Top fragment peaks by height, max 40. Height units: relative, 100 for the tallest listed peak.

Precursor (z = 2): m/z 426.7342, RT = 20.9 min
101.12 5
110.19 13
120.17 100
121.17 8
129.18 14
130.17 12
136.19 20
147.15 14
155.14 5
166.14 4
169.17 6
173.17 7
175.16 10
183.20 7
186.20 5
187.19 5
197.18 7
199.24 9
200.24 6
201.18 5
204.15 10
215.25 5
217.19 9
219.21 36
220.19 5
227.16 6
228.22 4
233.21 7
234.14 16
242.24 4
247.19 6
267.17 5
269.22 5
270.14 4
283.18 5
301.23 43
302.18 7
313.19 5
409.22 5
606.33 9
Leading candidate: FVFGTPGK (secure)
Monoisotopic mass: 851.4541 Da | Bonds covered: 4 of 7 | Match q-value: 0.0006 | From protein: RANBP2-like and GRIP domain-containing protein 5/6 isoform X1 (LOC726272, A0A7M7LNT8) | Residues: 1841-1848 | Organism: Apis mellifera | Observed mass: 851.454 Da | Order not fixed by the main ion series: F1-V2, F3-T5
Ions assigned: 129.18 y1-H2O | 147.15 y1 | 186.20 y2-H2O | 204.15 y2 | 219.21 a2 | 247.19 b2 | 283.18 y3-H2O | 301.23 y3 | 606.33 y6

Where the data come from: Material from Apis mellifera was analysed. Experimental condition: material: hemocytes; extract: cell-surface tryptic shaving peptides. Protease for the digest: trypsin. The measurements used Orbitrap Exploris 240 as the mass spectrometer and HCD for fragmentation. The fragment scans are low resolution (about ±0.5 m/z).